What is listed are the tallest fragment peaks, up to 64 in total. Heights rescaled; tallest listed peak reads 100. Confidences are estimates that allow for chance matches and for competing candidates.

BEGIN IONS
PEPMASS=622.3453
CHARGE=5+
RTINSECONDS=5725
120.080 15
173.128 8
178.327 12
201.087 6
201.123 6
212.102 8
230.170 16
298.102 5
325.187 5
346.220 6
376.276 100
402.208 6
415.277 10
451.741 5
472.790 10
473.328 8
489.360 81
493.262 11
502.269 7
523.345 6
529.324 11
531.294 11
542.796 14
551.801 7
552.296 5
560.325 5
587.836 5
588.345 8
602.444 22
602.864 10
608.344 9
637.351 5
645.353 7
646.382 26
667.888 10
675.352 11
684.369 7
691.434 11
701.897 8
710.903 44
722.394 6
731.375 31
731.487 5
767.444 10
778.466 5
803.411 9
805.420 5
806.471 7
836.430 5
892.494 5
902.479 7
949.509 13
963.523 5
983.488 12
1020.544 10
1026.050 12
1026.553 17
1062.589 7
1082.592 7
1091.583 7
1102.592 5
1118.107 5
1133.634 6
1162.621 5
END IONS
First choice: K(tmt)TEPATGFIDGDLIESFLDISRPK(tmt)
Assignment confidence: fair, 70%
Alternatives: (tmt)-KTEPATGFIDGDLIESFLDISRPK(tmt) (speculative, 25%)
The doubt is over which residue is modified.
Taxon: Homo sapiens
Precursor neutral mass: 3106.690 Da
Peak annotations for the leading candidate:
imm. F 120.080
internal-IS-CO 173.128
internal-IS 201.123
tag ion 230.170
y1 376.276
y5(2+) 415.277
y6(2+) 472.790
y2 473.328
b8(2+) 531.294
b9(2+) 587.836
y8(2+) 602.864
b10(2+) 645.353
y9(2+) 646.382
y10-H2O(2+) 701.897
y10(2+) 710.903
b12(2+) 731.375
y11(2+) 767.444

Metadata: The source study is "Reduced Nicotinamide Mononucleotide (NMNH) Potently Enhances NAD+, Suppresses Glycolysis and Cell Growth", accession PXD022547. Source species: Homo sapiens. The sample: material: cultured cells. The protein sample was treated with trypsin for digestion. Peptides were fragmented with HCD and the spectra were recorded on Orbitrap Fusion Lumos.